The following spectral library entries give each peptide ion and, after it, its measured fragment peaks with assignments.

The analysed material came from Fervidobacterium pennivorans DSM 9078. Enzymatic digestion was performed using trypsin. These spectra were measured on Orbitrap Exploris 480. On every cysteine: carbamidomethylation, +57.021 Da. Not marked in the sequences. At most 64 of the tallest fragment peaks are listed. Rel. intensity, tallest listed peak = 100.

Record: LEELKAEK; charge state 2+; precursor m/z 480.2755
120.081	6	?
129.103	100	y1-H2O
130.087	19	y1-NH3
136.076	4	?
147.113	30	y1
159.113	17	?
169.134	4	?
173.129	9	?
175.120	21	?
197.129	9	?
199.181	28	?
200.140	4	int(KA)
201.124	7	?
215.140	61	a2
226.544	10	?
227.177	6	?
230.151	5	?
239.151	16	?
242.187	7	int(LK)
243.135	36	b2
244.134	6	?
256.177	4	?
258.146	6	y2-H2O
259.093	5	int(EE)
275.209	6	?
276.159	5	y2
294.148	4	?
347.193	17	y3
350.204	4	y6-H2O++
372.177	9	b3
395.196	4	?
414.728	15	y7-H2O++
423.241	4	?
423.734	7	y7++
424.248	5	?
442.264	5	?
457.274	5	y4-H2O
459.254	7	?
460.239	6	?
471.257	4	?
472.262	4	?
475.289	18	y4
488.200	5	?
506.233	5	?
524.242	8	?
553.301	6	?
571.310	10	?
586.310	5	?
588.374	14	y5
589.385	4	?
603.334	12	?
617.241	4	?
637.331	5	?
654.376	6	?
674.304	4	?
699.406	12	y6-H2O
700.364	7	?
702.363	17	?
714.384	6	?
717.416	48	y6
732.390	20	?
828.448	11	y7-H2O
845.479	8	?
846.460	45	y7
Reliability: secure, 99%

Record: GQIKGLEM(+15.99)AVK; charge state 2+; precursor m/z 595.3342
120.081	6	?
129.066	8	?
129.102	100	y1-H2O
130.086	20	y1-NH3
141.066	4	?
143.081	10	?
143.118	5	?
147.113	36	y1
157.133	9	?
158.092	5	a2
169.061	22	b2-NH3
175.119	8	?
185.128	19	?
186.087	98	b2
197.129	7	?
200.103	5	?
215.138	7	?
226.552	5	?
228.170	5	y2-H2O
242.186	11	?
246.181	8	y2
271.140	19	?
299.171	10	b3
304.162	6	?
319.198	5	?
335.142	5	?
368.659	4	?
378.176	6	?
400.256	4	y4-CH4SO
437.229	6	b8++
446.252	10	y8++
453.232	7	?
464.252	5	y4
480.206	5	?
502.780	7	?
538.283	6	?
551.290	4	?
563.338	32	precursor-CH4SO++
575.301	5	?
576.321	5	?
577.317	5	?
579.277	4	?
619.268	5	?
662.338	5	?
681.395	4	?
699.403	29	y7-CH4SO
703.373	6	?
726.413	6	b7
736.311	38	?
745.390	5	y7-H2O
763.402	40	y7
777.362	18	?
807.347	20	?
827.498	22	y8-CH4SO
832.417	7	?
873.455	5	b8
880.490	5	b9-CH4SO
891.497	25	y8
905.458	14	?
920.433	9	?
940.584	10	y9-CH4SO
944.486	8	b9
948.427	5	?
1004.558	15	?
Reliability: secure, 99%

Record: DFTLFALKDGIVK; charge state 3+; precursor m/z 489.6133
120.081	77	immonium F
129.102	26	y1-H2O
129.113	2	?
130.065	4	?
130.086	13	y1-NH3
136.076	3	?
147.113	21	y1
156.077	2	?
157.133	2	?
169.133	2	?
172.076	3	?
175.087	13	?
175.117	2	?
187.144	52	int(TL-CO)
190.086	5	?
191.118	7	int(FA-CO)
197.129	3	int(TL-H2O)
215.139	21	int(TL)
217.098	7	?
218.080	3	?
219.113	8	int(FA)
221.127	2	?
226.553	22	?
233.164	7	int(LF-CO)
235.108	100	a2
242.186	3	int(LK)
246.181	8	y2
251.104	2	?
258.146	3	?
261.160	3	int(LF)
263.102	9	b2
286.141	5	int(DGI)
330.165	3	?
332.197	4	int(LFA)
346.137	2	b3-H2O
362.208	5	int(FTL)
386.749	3	y7++
390.199	3	?
400.982	2	?
414.233	3	int(LKDG)
416.291	6	y4
418.998	6	?
422.268	7	y8++
431.227	2	?
433.245	2	int(TLFA)
472.251	2	?
495.803	17	y9++
513.309	6	?
531.314	11	y5
552.344	7	y10++
570.360	2	?
598.362	2	?
602.871	7	y11++
645.434	2	?
659.408	12	y6
697.425	2	?
717.427	2	?
745.426	5	?
758.518	3	?
772.494	13	y7
843.531	17	y8
846.490	2	?
959.543	2	?
990.598	21	y9
Reliability: secure, 99%